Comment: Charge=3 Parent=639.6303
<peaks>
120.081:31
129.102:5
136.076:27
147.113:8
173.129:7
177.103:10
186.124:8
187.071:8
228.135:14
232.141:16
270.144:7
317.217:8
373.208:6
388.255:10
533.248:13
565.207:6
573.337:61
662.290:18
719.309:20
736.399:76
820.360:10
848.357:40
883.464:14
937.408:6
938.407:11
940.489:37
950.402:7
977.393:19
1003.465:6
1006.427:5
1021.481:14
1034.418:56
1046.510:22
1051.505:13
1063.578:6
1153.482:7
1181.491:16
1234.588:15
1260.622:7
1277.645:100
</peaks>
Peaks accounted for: 120.08 is immonium F; 129.10 is y1-H2O; 136.08 is immonium Y; 147.11 is y1; 177.10 is a2; 187.07 is int(EG); 317.22 is y3; 388.26 is y4; 533.25 is b5; 573.34 is y6; 662.29 is b6; 719.31 is b7; 736.40 is y7; 820.36 is a8; 848.36 is b8; 883.46 is y8; 940.49 is y9; 977.39 is b9; 1006.43 is a10; 1034.42 is b10; 1051.51 is y10-H2O; 1181.49 is b11
Peptide: GFRGDEGEEGFYGQAGLK
Posterior probability: 99%
PTMs: none
Formula: C84H121N23O29
Monoisotopic mass: 1915.8701 Da
Precursor mass error: -0.5 ppm
Matched intensity: 66%
Cleavages seen: 11 of 17
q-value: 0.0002
Observed mass: 1915.869 Da

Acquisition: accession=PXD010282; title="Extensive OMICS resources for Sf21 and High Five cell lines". Organisms in this study: Spodoptera frugiperda and Trichoplusia ni. Sample details: strain: High Five; material: cells; extract: tryptic peptides, high pH reversed-phase prefractionated; method: MaxQuant Andromeda peak list, HCD FTMS. The digesting enzyme was trypsin. These are deconvoluted peaks, so an ion of higher charge, the precursor included, can appear at its 1+ m/z.